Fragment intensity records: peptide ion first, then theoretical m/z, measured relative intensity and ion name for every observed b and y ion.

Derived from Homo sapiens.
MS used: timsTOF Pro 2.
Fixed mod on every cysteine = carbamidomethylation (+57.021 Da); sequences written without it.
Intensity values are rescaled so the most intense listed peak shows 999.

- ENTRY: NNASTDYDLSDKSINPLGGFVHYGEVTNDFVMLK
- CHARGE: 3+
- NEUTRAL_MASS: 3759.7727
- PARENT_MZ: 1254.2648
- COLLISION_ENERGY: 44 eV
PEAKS
- 1638.724 | 827 b15
- 1552.746 | 896 y13
- 1524.681 | 999 b14
- 1448.175 | 413 b27^2+
- 1415.688 | 344 y12
- 1173.553 | 379 b22^2+
- 1062.035 | 999 y19^2+
- 994.411 | 344 b9
- 881.327 | 344 b8
- 603.237 | 448 b6

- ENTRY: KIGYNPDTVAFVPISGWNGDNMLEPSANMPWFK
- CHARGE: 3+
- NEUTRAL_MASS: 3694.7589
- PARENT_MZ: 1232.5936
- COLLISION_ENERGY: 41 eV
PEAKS
- 1659.874 | 109 b16
- 1560.733 | 260 y28^2+
- 1560.234 | 143 b29^2+
- 1515.821 | 46 b14
- 1494.714 | 42 b28^2+
- 1454.693 | 231 y26^2+
- 1450.686 | 50 y12
- 1437.692 | 46 b27^2+
- 1404.170 | 101 y25^2+
- 1402.173 | 130 b26^2+
- 1358.657 | 122 b25^2+
- 1354.635 | 55 y24^2+
- 1319.645 | 218 y11
- 1319.117 | 92 y23^2+
- 1310.131 | 613 b24^2+
- 1305.684 | 760 b12
- 1245.610 | 243 b23^2+
- 1245.583 | 147 y22^2+
- 1206.615 | 46 b11
- 1206.561 | 290 y10
- 1196.048 | 588 y21^2+
- 1189.068 | 42 b22^2+
- 1123.547 | 218 b21^2+
- 1090.980 | 235 y19^2+
- 1077.519 | 999 y9
- 1066.526 | 130 b20^2+
- 1059.547 | 46 b10
- 1018.953 | 189 y17^2+
- 1009.013 | 92 b19^2+
- 988.510 | 210 b9
- 980.502 | 315 b18^2+
- 980.466 | 105 y8
- 925.914 | 46 y16^2+
- 923.480 | 227 b17^2+
- 893.434 | 84 y7
- 889.441 | 88 b8
- 868.892 | 218 y15^2+
- 840.381 | 218 y14^2+
- 830.441 | 374 b16^2+
- 822.397 | 88 y6
- 801.930 | 222 b15^2+
- 788.394 | 42 b7
- 758.414 | 155 b14^2+
- 725.846 | 281 y12^2+
- 708.354 | 239 y5
- 701.872 | 109 b13^2+
- 653.346 | 88 b12^2+
- 603.811 | 470 b11^2+
- 603.784 | 97 y10^2+
- 577.313 | 625 y4
- 576.314 | 42 b5
- 539.263 | 399 y9^2+
- 530.277 | 193 b10^2+
- 462.271 | 164 b4
- 337.187 | 55 b6^2+
- 294.181 | 97 y2

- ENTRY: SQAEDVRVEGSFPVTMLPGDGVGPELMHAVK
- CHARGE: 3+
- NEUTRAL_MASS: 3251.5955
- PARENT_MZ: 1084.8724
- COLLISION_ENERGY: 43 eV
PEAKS
- 1501.728 | 517 b14
- 1406.710 | 999 y14
- 1087.015 | 810 b21^2+
- 1058.504 | 431 b20^2+
- 1014.485 | 568 b9
- 981.519 | 172 y9
- 751.368 | 723 b14^2+
- 569.308 | 792 y11^2+
- 454.277 | 568 y4

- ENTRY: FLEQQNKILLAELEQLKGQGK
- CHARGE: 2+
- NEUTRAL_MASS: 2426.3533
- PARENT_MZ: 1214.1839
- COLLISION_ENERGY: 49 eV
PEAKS
- 1426.826 | 328 y13
- 1227.710 | 164 b10
- 1200.658 | 567 y11
- 1129.621 | 597 y10
- 1000.579 | 149 y9
- 630.393 | 999 y6
- 517.309 | 373 y5

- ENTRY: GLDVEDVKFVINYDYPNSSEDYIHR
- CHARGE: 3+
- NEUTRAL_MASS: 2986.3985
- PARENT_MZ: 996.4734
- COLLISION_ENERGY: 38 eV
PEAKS
- 1607.795 | 139 b14
- 1495.645 | 139 y12
- 1409.154 | 55 y23^2+
- 1407.151 | 128 b24^2+
- 1380.618 | 111 y11
- 1329.705 | 133 b12
- 1302.106 | 255 y21^2+
- 1217.555 | 466 y10
- 1215.662 | 133 b11
- 1200.547 | 61 b21^2+
- 1180.071 | 411 y19^2+
- 1130.537 | 300 y18^2+
- 1120.502 | 211 y9
- 1102.578 | 133 b10
- 1066.490 | 222 y17^2+
- 1006.459 | 128 y8
- 1003.509 | 228 b9
- 992.955 | 55 y16^2+
- 991.481 | 283 b17^2+
- 943.421 | 61 y15^2+
- 919.427 | 133 y7
- 886.879 | 228 y14^2+
- 885.933 | 117 b15^2+
- 856.441 | 55 b8
- 829.858 | 216 y13^2+
- 804.401 | 339 b14^2+
- 728.346 | 122 b7
- 703.352 | 55 y5
- 690.813 | 294 y11^2+
- 665.356 | 144 b12^2+
- 629.278 | 200 b6
- 609.281 | 999 y10^2+
- 588.325 | 333 y4
- 551.793 | 222 b10^2+
- 514.251 | 150 b5
- 503.733 | 328 y8^2+
- 502.258 | 255 b9^2+
- 425.262 | 150 y3
- 385.208 | 239 b4
- 286.140 | 155 b3

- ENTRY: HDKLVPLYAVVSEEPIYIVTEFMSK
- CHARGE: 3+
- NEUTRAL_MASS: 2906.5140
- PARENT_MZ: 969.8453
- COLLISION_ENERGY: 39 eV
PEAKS
- 1672.814 | 69 y14
- 1585.782 | 69 y13
- 1456.739 | 63 y12
- 1328.221 | 63 y23^2+
- 1327.697 | 270 y11
- 1235.715 | 289 b11
- 1230.644 | 276 y10
- 1207.632 | 283 y21^2+
- 1158.098 | 352 y20^2+
- 1136.646 | 270 b10
- 1117.560 | 163 y9
- 1037.578 | 138 b9
- 1034.062 | 138 b18^2+
- 977.520 | 364 b17^2+
- 971.498 | 264 y17^2+
- 966.541 | 157 b8
- 954.496 | 239 y8
- 895.988 | 540 b16^2+
- 841.412 | 308 y7
- 836.911 | 201 y14^2+
- 803.477 | 195 b7
- 790.920 | 421 b14^2+
- 742.344 | 245 y6
- 728.873 | 264 y12^2+
- 726.398 | 484 b13^2+
- 664.352 | 320 y11^2+
- 661.877 | 333 b12^2+
- 641.296 | 207 y5
- 618.361 | 980 b11^2+
- 593.341 | 314 b5
- 568.827 | 999 b10^2+
- 519.293 | 748 b9^2+
- 512.254 | 283 y4
- 483.774 | 364 b8^2+
- 381.188 | 145 b3
- 365.185 | 151 y3

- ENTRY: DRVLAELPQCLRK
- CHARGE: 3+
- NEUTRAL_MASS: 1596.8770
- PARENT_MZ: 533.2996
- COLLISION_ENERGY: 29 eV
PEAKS
- 801.440 | 336 y6
- 797.452 | 344 b7
- 704.387 | 542 y5
- 684.367 | 370 b6
- 576.329 | 327 y4
- 555.325 | 215 b5
- 457.766 | 198 y7^2+
- 401.224 | 999 y6^2+
- 303.214 | 233 y2
- 272.135 | 112 b2

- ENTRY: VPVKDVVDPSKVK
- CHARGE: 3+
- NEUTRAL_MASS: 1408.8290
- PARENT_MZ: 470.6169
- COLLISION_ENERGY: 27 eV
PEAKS
- 871.525 | 166 y8
- 852.483 | 70 b8
- 673.388 | 256 y6
- 655.888 | 135 y12^2+
- 638.387 | 301 b6
- 607.361 | 141 y11^2+
- 582.835 | 147 b11^2+
- 558.361 | 999 y5
- 557.827 | 160 y10^2+
- 539.319 | 64 b5
- 461.308 | 263 y4
- 424.292 | 166 b4
- 337.198 | 365 y6^2+
- 246.181 | 160 y2

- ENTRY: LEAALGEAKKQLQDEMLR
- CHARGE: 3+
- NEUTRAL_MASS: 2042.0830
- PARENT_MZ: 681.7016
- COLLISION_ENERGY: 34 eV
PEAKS
- 1545.805 | 197 y13
- 1359.741 | 82 y11
- 1288.704 | 508 y10
- 1160.609 | 287 y9
- 1032.514 | 180 y8
- 1011.583 | 655 b10
- 965.507 | 197 y17^2+
- 904.456 | 418 y7
- 900.985 | 753 y16^2+
- 865.467 | 483 y15^2+
- 829.948 | 999 y14^2+
- 791.372 | 590 y6
- 773.406 | 786 y13^2+
- 744.896 | 369 y12^2+
- 680.374 | 622 y11^2+
- 663.313 | 237 y5
- 644.856 | 418 y10^2+
- 580.808 | 98 y9^2+
- 570.325 | 180 b11^2+
- 548.286 | 491 y4
- 498.292 | 663 b5
- 419.243 | 205 y3
- 396.189 | 229 y6^2+
- 385.208 | 418 b4
- 314.171 | 745 b3
- 243.134 | 197 b2